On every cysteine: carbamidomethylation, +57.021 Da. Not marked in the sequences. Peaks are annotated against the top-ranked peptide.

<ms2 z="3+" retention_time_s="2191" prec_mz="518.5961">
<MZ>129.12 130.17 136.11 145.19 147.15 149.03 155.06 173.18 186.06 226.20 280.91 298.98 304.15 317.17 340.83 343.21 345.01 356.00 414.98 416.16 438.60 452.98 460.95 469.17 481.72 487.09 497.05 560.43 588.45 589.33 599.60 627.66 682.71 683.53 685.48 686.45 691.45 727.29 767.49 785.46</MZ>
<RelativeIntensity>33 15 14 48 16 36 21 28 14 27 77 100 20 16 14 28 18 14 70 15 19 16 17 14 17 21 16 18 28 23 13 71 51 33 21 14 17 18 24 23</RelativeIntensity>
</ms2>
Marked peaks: y1-H2O 129.12, imm Y 136.11, a2 145.19, y1 147.15, b2-H2O 155.06, b2 173.18, y4²⁺ 280.91, y5²⁺ 345.01, y4 560.43, y10²⁺ 627.66, y11²⁺ 691.45, y12²⁺ 727.29, y6 785.46
Candidate: TAQGPKWPQYYSK, probability 0.99
PTMs: none; Calculated monoisotopic mass: 1552.7674 Da; Precursor error: -0.6 ppm; Cleavages seen: 7 of 12; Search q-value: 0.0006; Observed mass: 1552.766 Da; Order taken from the database: G4-W7, Y10-S12

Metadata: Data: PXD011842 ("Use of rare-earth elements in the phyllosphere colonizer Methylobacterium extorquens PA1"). Sample organism: Methylorubrum extorquens PA1. The sample: strain: PA1; material: bacterial cells. Proteins were cut into peptides with trypsin. How were the spectra acquired? On Orbitrap Fusion, using HCD. MS2 resolution: low (0.5 m/z tolerance).